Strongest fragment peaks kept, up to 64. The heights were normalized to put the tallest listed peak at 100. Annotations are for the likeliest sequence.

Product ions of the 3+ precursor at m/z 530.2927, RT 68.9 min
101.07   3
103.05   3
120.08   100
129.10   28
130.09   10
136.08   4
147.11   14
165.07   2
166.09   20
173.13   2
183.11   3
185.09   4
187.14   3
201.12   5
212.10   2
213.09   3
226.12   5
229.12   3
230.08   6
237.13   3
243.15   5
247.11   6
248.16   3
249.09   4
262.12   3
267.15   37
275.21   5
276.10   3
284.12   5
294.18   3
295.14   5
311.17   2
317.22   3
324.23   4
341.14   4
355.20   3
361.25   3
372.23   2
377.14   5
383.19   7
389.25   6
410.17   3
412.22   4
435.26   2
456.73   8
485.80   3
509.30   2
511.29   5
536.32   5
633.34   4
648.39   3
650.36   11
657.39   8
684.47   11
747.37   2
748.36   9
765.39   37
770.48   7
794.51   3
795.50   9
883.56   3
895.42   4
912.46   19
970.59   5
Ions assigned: 147.11 [y1], 317.22 [y3], 657.39 [y6], 770.48 [y7], 883.56 [y8], 970.59 [y9], 485.80 [y9²⁺], 129.10 [y1-H2O], 130.09 [y1-NH3], 511.29 [y5-H2O], 213.09 [b2-CH4SO], 341.14 [b3-CH4SO], 249.09 [a2], 101.07 [imm. Q]
Leading candidate: M[Oxidation]EQTLSIIKPDAVK
Confidence: 90%
Next best: none close
PTMs: oxidation on M1 | Chemical formula: C69H121N17O23S | Calculated mass: 1587.8542 Da | Precursor mass error: +1.3 ppm | Intensity explained: 20% | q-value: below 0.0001 | Species: Helicobacter cinaedi | Order not fixed by the main ion series: M1-L5, K9-D11, A12-V13

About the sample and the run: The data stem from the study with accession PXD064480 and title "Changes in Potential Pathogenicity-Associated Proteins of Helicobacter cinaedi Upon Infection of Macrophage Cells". Sample: Helicobacter cinaedi CCUG 18818 = ATCC BAA-847. Proteome of Helicobacter cinaedi strain BAA-847 was profiled under standard culture conditions and after 24 h infection of M1-type macrophages derived from donor blood, to find proteins linked to pathogenicity and foam cell formation. Experimental condition: strain: ATCC BAA-847. The digestion used trypsin. Spectrometer: Q Exactive HF.